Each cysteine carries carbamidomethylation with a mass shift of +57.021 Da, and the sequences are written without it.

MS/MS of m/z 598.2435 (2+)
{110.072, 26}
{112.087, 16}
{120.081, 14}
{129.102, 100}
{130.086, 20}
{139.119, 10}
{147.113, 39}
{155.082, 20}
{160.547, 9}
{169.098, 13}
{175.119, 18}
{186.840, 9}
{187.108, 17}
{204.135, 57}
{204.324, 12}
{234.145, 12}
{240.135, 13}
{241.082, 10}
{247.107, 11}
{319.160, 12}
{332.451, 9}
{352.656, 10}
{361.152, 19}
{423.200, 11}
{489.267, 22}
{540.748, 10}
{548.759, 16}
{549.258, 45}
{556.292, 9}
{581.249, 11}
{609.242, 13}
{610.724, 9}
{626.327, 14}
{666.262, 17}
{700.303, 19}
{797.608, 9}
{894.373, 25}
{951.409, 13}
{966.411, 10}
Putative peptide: no reliable match
Observed mass: 1194.472 Da

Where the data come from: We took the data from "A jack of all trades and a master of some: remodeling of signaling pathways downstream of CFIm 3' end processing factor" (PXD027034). The specimen is from Homo sapiens. MS used: Q Exactive HF.